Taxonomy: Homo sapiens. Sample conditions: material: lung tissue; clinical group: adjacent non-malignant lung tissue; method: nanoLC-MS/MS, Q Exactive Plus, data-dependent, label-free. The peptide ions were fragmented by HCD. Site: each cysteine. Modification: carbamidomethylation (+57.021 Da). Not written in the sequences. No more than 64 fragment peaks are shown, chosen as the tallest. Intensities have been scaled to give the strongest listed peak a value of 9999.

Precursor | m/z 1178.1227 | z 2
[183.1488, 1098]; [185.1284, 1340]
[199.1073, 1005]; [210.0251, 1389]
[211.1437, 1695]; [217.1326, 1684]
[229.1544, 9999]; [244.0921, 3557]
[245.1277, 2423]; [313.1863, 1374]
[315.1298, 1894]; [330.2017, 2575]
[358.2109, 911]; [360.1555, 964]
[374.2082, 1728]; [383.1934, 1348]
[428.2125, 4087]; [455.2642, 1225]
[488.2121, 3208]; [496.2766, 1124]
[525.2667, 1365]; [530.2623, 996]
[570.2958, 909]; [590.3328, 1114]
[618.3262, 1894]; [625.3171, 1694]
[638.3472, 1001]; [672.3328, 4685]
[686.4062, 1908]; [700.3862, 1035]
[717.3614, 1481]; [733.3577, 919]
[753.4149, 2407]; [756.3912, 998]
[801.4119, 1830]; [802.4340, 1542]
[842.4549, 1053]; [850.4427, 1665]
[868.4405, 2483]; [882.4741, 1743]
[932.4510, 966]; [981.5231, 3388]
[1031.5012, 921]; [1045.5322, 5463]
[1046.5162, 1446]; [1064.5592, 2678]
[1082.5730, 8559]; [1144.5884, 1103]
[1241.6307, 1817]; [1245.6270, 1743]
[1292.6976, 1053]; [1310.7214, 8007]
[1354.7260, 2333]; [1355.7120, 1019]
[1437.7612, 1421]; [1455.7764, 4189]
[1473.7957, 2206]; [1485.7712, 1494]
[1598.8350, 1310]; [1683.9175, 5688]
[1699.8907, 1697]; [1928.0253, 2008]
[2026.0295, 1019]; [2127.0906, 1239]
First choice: LAQDPFPLYPGEVLEKDITPL
Estimated confidence: very high, 99%
Alternative assignments: none
Modifications: none; Theoretical neutral mass: 2354.2410 Da; Matched intensity: 62%; Protein's organism: Homo sapiens; Residues whose order the peaks leave open: L1-A2, P7-L8, P10-E15, K16-I18, P20-L21
Ions assigned:
* 185.13 = b2
* 199.11 = internal TP
* 211.14 = y2-H2O
* 217.13 = internal PF-CO
* 229.15 = y2
* 244.09 = internal QD
* 245.13 = internal PF
* 313.19 = b3
* 315.13 = internal AQD
* 330.20 = y3
* 358.21 = internal FPL
* 360.16 = internal DPF
* 374.21 = internal PLY
* 383.19 = internal PGEV
* 428.21 = b4
* 455.26 = internal PFPL
* 488.21 = internal QDPF
* 496.28 = internal PGEVL
* 525.27 = b5
* 618.33 = internal PFPLY
* 625.32 = internal PGEVLE
* 672.33 = b6
* 686.41 = y6
* 842.45 = y15++
* 882.47 = b8
* 1045.53 = b9
* 1292.70 = y12-H2O
* 1310.72 = y12
* 1455.78 = y13-H2O
* 1473.80 = y13
* 1683.92 = y15
* 1928.03 = y17
* 2026.03 = b18
* 2127.09 = b19